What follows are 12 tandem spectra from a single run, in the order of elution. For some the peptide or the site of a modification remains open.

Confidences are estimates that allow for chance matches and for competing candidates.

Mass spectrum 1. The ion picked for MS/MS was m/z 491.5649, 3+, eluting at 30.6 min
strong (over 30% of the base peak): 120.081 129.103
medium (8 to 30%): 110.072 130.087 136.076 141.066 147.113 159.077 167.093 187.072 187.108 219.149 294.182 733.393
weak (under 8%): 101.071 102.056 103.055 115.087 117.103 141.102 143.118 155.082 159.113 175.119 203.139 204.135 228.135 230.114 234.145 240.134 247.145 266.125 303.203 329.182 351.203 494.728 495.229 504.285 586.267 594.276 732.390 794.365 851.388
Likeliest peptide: ADVQAH[Carbamidomethyl]GEGQEFK
Confidence in the match: 0.25
Next best: ADVQAHGEGQE[Carbamidomethyl]FK (confidence 0.25); ADVQAHGE[Carbamidomethyl]GQEFK (confidence 0.25)
Labelled peaks for the first candidate: 120.08: imm. F; 129.10: y1-H2O; 147.11: y1; 130.09: y1-NH3; 110.07: imm. H; 159.08: a2; 187.07: b2; 294.18: y2; 101.07: imm. Q; 495.23: y8 2+ isotope; 794.37: y7; 228.14: int VQ; 494.73: y8 2+; 102.06: imm. E; 266.13: int AH[Carbamidomethyl]; 594.28: y10 2+

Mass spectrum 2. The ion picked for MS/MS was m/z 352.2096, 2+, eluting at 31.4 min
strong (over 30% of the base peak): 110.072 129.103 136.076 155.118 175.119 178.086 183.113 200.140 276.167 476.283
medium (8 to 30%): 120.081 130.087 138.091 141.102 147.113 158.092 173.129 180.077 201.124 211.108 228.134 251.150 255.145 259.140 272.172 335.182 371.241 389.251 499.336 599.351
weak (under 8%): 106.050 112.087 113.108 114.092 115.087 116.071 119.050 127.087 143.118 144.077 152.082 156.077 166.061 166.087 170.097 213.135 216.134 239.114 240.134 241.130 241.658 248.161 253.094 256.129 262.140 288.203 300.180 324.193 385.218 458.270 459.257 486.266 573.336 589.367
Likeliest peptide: LGGSLTR
Confidence in the match: 0.75
Next best: AVGSTLR (confidence 0.10)
Labelled peaks for the first candidate: 476.28: y4; 200.14: a3; 175.12: y1; 276.17: y2; 389.25: y3; 259.14: y2-NH3; 371.24: y3-H2O; 158.09: y1-NH3; 228.13: b3; 112.09: imm. R-NH3; 143.12: a2; 458.27: y4-H2O; 459.26: y4-NH3

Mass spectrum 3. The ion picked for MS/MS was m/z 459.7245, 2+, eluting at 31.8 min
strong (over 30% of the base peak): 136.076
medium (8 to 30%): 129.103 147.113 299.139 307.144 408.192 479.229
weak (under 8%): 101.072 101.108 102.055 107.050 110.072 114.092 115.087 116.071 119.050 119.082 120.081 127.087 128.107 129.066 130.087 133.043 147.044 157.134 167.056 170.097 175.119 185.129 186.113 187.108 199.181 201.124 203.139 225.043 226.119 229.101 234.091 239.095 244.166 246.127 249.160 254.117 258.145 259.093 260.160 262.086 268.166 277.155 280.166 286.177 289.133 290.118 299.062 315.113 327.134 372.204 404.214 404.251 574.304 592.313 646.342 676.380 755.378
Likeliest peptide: YYIATC[Carbamidomethyl]K
Confidence in the match: 0.99
Chemical formula: C42H63N9O12S; Theoretical neutral mass: 917.4317 Da; Share of listed intensity explained: 74%; Taxon: Equus caballus; Cleavage: one end was not made by the enzyme; Residues whose order the peaks leave open: none
Labelled peaks: 136.08: imm. Y; 299.14: a2; 129.10: y1-H2O; 307.14: y2; 479.23: y4; 147.11: y1; 408.19: y3; 592.31: y5; 133.04: imm. C(cam); 130.09: y1-NH3; 262.09: int TC[Carbamidomethyl]; 185.13: int IA; 249.16: int YI-CO; 327.13: b2; 289.13: y2-H2O; 234.09: int TC[Carbamidomethyl]-CO; 755.38: y6; 290.12: y2-NH3; 574.30: y5-H2O; 101.11: imm. K; 277.16: int YI; 286.18: int IAT; 157.13: int IA-CO; 268.17: int IAT-H2O

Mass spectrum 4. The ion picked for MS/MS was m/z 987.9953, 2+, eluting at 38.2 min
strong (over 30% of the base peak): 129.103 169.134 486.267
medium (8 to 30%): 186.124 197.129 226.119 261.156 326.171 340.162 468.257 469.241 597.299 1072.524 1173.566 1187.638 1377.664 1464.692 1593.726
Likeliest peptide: GKPVESGFTTEEVQPQNK
Confidence in the match: 0.90
Chemical formula: C85H135N23O31; Theoretical neutral mass: 1973.9694 Da; Share of listed intensity explained: 98%; Taxon: Equus caballus; Cleavage: one end was not made by the enzyme; Residues whose order the peaks leave open: G1-K2, P3-V4, G7-F8, T10-Q14, P15-Q16, N17-K18
Labelled peaks: 486.27: y4; 169.13: int PV-CO; 129.10: y1-H2O; 261.16: y2; 197.13: int PV; 326.17: int PVE; 226.12: int QP; 1464.69: y13; 340.16: int PQN; 469.24: y4-NH3; 597.30: y5-NH3; 186.12: b2; 1072.52: y9; 1173.57: y10; 1377.66: y12; 468.26: y4-H2O; 1593.73: y14

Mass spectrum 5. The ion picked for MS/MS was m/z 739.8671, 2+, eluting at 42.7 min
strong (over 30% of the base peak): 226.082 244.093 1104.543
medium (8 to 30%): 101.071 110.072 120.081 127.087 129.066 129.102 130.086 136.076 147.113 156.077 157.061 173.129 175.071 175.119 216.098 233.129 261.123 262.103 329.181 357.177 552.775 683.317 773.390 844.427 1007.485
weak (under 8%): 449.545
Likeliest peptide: SSSLPYAQNLQDR
Confidence in the match: 0.99
Chemical formula: C62H99N19O23; Theoretical neutral mass: 1477.7161 Da; Share of listed intensity explained: 65%; Taxon: Equus caballus; Cleavage: one end was not made by the enzyme; Residues whose order the peaks leave open: Q8-D12
Labelled peaks: 1104.54: y9; 244.09: b3-H2O; 175.12: y1; 233.13: int PY-CO; 844.43: y7; 136.08: imm. Y; 1007.49: y8; 552.78: y9 2+; 157.06: b2-H2O; 262.10: b3; 261.12: int PY; 175.07: b2; 101.07: imm. Q; 773.39: y6; 357.18: b4-H2O

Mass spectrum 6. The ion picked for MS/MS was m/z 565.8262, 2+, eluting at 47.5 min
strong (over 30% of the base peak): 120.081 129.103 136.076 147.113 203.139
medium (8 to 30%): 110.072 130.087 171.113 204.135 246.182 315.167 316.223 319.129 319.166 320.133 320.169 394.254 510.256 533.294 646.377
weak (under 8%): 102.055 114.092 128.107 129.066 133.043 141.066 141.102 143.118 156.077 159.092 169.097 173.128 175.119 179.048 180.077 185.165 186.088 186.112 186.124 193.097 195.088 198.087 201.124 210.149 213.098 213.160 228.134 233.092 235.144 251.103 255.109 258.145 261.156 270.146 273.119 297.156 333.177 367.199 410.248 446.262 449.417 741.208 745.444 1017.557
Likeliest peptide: LGGSAVISLEGK
Confidence in the match: 0.99
Chemical formula: C49H87N13O17; Theoretical neutral mass: 1129.6343 Da; Share of listed intensity explained: 30%; Taxon: Equus caballus; Residues whose order the peaks leave open: none
Labelled peaks: 129.10: y1-H2O; 147.11: y1; 130.09: y1-NH3; 204.14: y2; 171.11: b2; 533.29: y5; 315.17: b4; 646.38: y6; 143.12: a2; 102.06: imm. E; 446.26: y4; 1017.56: y11; 745.44: y7; 273.12: int GGSA; 333.18: y3; 297.16: b4-H2O; 228.13: b3; 186.12: y2-H2O; 258.15: int SAV

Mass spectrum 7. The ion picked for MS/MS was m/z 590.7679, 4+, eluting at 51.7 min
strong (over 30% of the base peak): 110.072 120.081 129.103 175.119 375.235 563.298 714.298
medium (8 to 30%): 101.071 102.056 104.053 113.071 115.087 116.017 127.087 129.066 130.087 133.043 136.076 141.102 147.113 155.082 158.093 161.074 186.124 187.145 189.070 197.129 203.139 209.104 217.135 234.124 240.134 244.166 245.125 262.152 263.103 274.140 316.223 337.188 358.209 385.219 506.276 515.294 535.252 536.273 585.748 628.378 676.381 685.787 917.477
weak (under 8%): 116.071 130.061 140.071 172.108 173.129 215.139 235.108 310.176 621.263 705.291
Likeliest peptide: KEDSC[Carbamidomethyl]QLDH[Carbamidomethyl]AEGPC[Carbamidomethyl]LGMISR
Confidence in the match: 0.35
Next best: [Carbamidomethyl]-KEDSC[Carbamidomethyl]QLDHAEGPC[Carbamidomethyl]LGMISR (confidence 0.20); KEDSC[Carbamidomethyl]QLD[Carbamidomethyl]HAEGPC[Carbamidomethyl]LGMISR (confidence 0.05); KED[Carbamidomethyl]SC[Carbamidomethyl]QLDHAEGPC[Carbamidomethyl]LGMISR (confidence 0.05)
Labelled peaks for the first candidate: 563.30: y5; 714.30: b12 2+; 110.07: imm. H; 175.12: y1; 375.24: y3; 676.38: y6; 506.28: y4; 685.79: b11 2+; 262.15: y2; 133.04: imm. C(cam); 101.07: imm. Q; 585.75: b9 2+; 240.13: b2-H2O; 127.09: int GP-CO; 245.13: y2-NH3; 104.05: imm. M; 358.21: y3-NH3; 155.08: int GP; 102.06: imm. E; 158.09: y1-NH3; 189.07: int GM; 161.07: int GM-CO; 621.26: b10 2+; 705.29: b12-H2O 2+

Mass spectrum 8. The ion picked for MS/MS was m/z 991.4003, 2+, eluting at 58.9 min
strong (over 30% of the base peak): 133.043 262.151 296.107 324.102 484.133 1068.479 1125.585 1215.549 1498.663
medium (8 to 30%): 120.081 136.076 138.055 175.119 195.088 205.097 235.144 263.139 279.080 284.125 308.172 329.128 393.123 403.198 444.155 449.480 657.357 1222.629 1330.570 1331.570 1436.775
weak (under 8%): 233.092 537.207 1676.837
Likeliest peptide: C[Carbamidomethyl]YC[Carbamidomethyl]PADFPSALYC[Carbamidomethyl]DSR
Confidence in the match: 0.99
Chemical formula: C84H120N22O28S3; Theoretical neutral mass: 1980.7805 Da; Share of listed intensity explained: 76%; Taxon: Equus caballus; Cleavage: one end was not made by the enzyme; Residues whose order the peaks leave open: C1-Y2, P4-A5, P8-Y12, C13-D14
Labelled peaks: 296.11: a2; 1068.48: y9; 262.15: y2; 484.13: b3; 133.04: a1; 324.10: b2; 1215.55: y10; 1498.66: y13; 284.13: int PAD; 136.08: imm. Y; 120.08: imm. F; 329.13: int C[Carbamidomethyl]PA; 175.12: y1; 403.20: int FPSA; 444.16: int C[Carbamidomethyl]PAD; 1331.57: y11 isotope; 1330.57: y11; 537.21: y4

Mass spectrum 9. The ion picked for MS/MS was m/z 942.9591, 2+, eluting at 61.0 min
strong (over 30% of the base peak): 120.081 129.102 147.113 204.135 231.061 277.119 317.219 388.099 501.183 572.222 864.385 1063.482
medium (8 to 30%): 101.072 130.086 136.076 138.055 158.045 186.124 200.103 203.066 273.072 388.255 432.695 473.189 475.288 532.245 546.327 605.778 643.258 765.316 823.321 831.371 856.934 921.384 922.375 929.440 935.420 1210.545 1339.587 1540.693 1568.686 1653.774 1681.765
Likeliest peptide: D[Carbamidomethyl]SGREYVAQFEASALGK
Confidence in the match: 0.55
Next best: [Carbamidomethyl]-DSGREYVAQFEASALGK (confidence 0.10); DSGRE[Carbamidomethyl]YVAQFEASALGK (confidence 0.05)
Labelled peaks for the first candidate: 204.14: y2; 1063.48: b9; 317.22: y3; 120.08: imm. F; 864.39: b7; 129.10: y1-H2O; 147.11: y1; 277.12: int FE; 935.42: b8; 532.25: b9 2+; 130.09: y1-NH3; 186.12: y2-H2O; 1568.69: b14; 475.29: y5; 200.10: int AQ; 388.26: y4; 856.93: y16 2+; 605.78: b10 2+; 546.33: y6; 101.07: imm. Q; 1339.59: b11; 765.32: b6; 1210.55: b10; 136.08: imm. Y

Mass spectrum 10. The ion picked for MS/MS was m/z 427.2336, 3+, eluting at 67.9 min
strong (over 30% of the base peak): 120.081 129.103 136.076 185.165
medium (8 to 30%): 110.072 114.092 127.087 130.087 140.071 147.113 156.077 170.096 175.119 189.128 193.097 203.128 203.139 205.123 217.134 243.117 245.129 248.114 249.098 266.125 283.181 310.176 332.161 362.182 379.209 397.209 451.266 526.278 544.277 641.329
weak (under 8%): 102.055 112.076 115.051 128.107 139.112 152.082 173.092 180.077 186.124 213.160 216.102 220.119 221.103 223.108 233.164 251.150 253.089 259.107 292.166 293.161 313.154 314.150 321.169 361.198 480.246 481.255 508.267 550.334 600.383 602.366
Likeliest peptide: QHLFLPFSYK
Confidence in the match: 0.99
Chemical formula: C64H90N14O14; Theoretical neutral mass: 1278.6761 Da; Share of listed intensity explained: 55%; Taxon: Equus caballus; Cleavage: one end was not made by the enzyme; Residues whose order the peaks leave open: Q1-H2
Labelled peaks: 120.08: imm. F; 136.08: imm. Y; 129.10: y1-H2O; 249.10: b2-NH3; 110.07: imm. H; 379.21: b3; 147.11: y1; 217.13: int PF-CO; 362.18: b3-NH3; 266.13: b2; 397.21: y3; 130.09: y1-NH3; 641.33: y5; 310.18: y2; 245.13: int PF; 544.28: y4; 526.28: b4; 248.11: b2-H2O; 332.16: int PFS; 361.20: b3-H2O; 321.17: y5 2+; 508.27: b4-H2O; 314.15: int PFS-H2O; 292.17: y2-H2O; 251.15: int HL

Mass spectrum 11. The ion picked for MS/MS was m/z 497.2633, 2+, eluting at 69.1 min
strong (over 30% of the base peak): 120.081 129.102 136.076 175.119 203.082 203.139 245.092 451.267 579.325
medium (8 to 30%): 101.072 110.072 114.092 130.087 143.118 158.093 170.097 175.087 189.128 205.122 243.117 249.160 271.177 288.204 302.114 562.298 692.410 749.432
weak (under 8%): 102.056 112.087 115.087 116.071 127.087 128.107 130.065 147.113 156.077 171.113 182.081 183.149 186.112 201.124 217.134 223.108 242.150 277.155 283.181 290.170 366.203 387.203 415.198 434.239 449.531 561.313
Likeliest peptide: FN[Ammonia-loss]GLQYLR
Confidence in the match: 0.75
Labelled peaks: 245.09: b2; 175.12: y1; 120.08: imm. F; 136.08: imm. Y; 579.33: y4; 451.27: y3; 302.11: b3; 749.43: y6; 562.30: y4-NH3; 288.20: y2; 143.12: int GL-CO; 158.09: y1-NH3; 271.18: y2-NH3; 101.07: imm. Q; 692.41: y5; 249.16: int YL-CO; 387.20: a4; 561.31: y4-H2O; 171.11: int GL; 434.24: y3-NH3; 242.15: int LQ; 277.16: int YL; 290.17: y4 2+; 415.20: b4; 112.09: imm. R-NH3

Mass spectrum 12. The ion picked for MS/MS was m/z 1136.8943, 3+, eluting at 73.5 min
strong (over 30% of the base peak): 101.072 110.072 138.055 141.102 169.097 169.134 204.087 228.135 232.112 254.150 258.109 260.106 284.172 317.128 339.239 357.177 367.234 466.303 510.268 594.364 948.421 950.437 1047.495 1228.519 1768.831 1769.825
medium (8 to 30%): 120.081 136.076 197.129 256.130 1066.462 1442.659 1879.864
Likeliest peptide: C[Carbamidomethyl]VGFGAVQEVPVGLVQPASATLYDYYNPEHK
Confidence in the match: 0.90
Chemical formula: C155H230N38O47S; Theoretical neutral mass: 3407.6496 Da; Share of listed intensity explained: 89%; Taxon: Equus caballus; Cleavage: one end was not made by the enzyme; Residues whose order the peaks leave open: C1-V2, F4-E9, P11-Q16, P17-A20, T21-L22, Y23-D24, Y25-N27, P28-E29, H30-K31
Labelled peaks: 254.15: int PVG; 232.11: a2; 510.27: y4; 1769.83: y15 isotope; 317.13: b3; 1768.83: y15; 367.23: int PVGL; 594.36: int PVGLVQ; 1047.50: b10; 950.44: y7; 228.14: int VQ; 357.18: int VQE; 284.17: y2; 169.13: int VP-CO; 101.07: imm. Q; 466.30: int PVGLV; 258.11: int QE; 948.42: b9; 1228.52: y9; 260.11: b2; 110.07: imm. H; 169.10: int PA; 141.10: int PA-CO; 1442.66: y11; 197.13: int VP; 120.08: imm. F; 1879.86: y16-NH3; 256.13: int PAS; 136.08: imm. Y

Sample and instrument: This sample is of Equus caballus origin. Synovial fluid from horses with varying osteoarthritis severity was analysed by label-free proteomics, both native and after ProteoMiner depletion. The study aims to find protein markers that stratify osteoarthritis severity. The protease used was trypsin. MS instrument: Q Exactive.